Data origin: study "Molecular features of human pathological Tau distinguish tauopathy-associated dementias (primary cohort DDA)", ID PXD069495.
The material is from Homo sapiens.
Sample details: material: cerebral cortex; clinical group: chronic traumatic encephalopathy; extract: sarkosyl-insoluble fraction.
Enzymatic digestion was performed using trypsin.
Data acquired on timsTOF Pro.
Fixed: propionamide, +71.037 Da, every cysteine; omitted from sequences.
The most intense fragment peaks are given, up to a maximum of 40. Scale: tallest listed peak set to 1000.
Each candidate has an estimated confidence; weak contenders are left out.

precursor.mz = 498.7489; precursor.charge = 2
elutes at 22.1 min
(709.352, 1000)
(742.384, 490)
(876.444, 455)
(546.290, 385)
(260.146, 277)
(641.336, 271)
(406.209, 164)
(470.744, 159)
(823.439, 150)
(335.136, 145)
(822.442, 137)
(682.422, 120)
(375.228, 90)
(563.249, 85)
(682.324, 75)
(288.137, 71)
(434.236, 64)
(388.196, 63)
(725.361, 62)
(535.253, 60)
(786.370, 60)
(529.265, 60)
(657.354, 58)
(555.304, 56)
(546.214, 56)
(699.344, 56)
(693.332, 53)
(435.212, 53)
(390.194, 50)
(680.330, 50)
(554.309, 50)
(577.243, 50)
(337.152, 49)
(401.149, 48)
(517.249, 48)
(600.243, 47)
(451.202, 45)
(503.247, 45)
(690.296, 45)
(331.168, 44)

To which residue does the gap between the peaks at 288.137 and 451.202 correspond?
A residue mass of 163.063, that of tyrosine (Y), matches the observed gap of 163.065.

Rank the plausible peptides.
CLYGNVEK (95%)

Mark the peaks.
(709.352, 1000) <y(6)>
(742.384, 490) <?>
(876.444, 455) <?>
(546.290, 385) <y(5)>
(260.146, 277) <a(2)>
(641.336, 271) <?>
(406.209, 164) <?>
(470.744, 159) <?>
(823.439, 150) <?>
(335.136, 145) <internal YGN>
(822.442, 137) <y(7)>
(682.422, 120) <?>
(375.228, 90) <y(3)>
(563.249, 85) <?>
(682.324, 75) <?>
(288.137, 71) <b(2)>
(434.236, 64) <?>
(388.196, 63) <?>
(725.361, 62) <?>
(535.253, 60) <?>
(786.370, 60) <?>
(529.265, 60) <y(5)-NH3>
(657.354, 58) <?>
(555.304, 56) <?>
(546.214, 56) <?>
(699.344, 56) <?>
(693.332, 53) <?>
(435.212, 53) <?>
(390.194, 50) <?>
(680.330, 50) <?>
(554.309, 50) <?>
(577.243, 50) <?>
(337.152, 49) <?>
(401.149, 48) <?>
(517.249, 48) <?>
(600.243, 47) <?>
(451.202, 45) <b(3)>
(503.247, 45) <?>
(690.296, 45) <?>
(331.168, 44) <?>

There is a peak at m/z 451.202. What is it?
The ion observed at m/z 451.202 is b(3). It represents the first 3 residues (CLY), charge 1+.

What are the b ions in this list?
b2 and b3.

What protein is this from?
Heterogeneous nuclear ribonucleoprotein L (HNRNPL, P14866), residues 404 to 411.